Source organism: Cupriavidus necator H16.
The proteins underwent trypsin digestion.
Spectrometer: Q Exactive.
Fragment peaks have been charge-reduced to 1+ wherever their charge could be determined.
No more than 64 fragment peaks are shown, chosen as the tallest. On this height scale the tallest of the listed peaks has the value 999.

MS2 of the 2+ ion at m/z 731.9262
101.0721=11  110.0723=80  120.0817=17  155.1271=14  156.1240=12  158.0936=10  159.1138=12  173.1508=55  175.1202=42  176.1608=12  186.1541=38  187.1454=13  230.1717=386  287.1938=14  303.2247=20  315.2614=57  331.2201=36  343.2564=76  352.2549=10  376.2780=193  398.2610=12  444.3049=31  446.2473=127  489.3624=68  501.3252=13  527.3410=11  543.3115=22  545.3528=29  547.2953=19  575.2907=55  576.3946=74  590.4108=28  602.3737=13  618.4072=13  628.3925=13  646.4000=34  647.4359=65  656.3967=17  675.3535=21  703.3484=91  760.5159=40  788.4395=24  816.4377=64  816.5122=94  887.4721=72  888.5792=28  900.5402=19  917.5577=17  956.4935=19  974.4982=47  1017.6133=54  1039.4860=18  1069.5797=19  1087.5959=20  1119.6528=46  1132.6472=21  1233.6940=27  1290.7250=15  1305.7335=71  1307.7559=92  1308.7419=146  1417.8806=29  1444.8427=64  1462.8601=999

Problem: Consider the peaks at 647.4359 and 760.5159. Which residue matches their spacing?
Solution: That is a gap of 113.0800, so it matches leucine or isoleucine (L/I) (residue mass 113.0841).

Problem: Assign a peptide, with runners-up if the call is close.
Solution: (tmt)-TDEQLASLK(tmt) (99%)

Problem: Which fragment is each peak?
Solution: {"Imm-Q": 101.0721, "intact tag": 230.1717, "a1+": 303.2247, "b1+": 331.2201, "y1+": 376.2780, "b2+": 446.2473, "y2+": 489.3624, "a3+": 547.2953, "b3+": 575.2907, "y3+": 576.3946, "y4+": 647.4359, "a4+": 675.3535, "b4+": 703.3484, "y5+": 760.5159, "a5+": 788.4395, "b5+": 816.4377, "b6+": 887.4721, "y6+": 888.5792, "b7-H2O+": 956.4935, "b7+": 974.4982, "y7+": 1017.6133, "b8-H2O+": 1069.5797, "b8+": 1087.5959, "y8+": 1132.6472, "parent+": 1462.8601}

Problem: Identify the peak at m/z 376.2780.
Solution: m/z 376.2780 is labelled y1+, which refers to the last residue (K), charge 1+.

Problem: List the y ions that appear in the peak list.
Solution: y1, y2, y3, y4, y5, y6, y7 and y8.

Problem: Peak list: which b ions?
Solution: b1, b2, b3, b4, b5, b6, b7 and b8.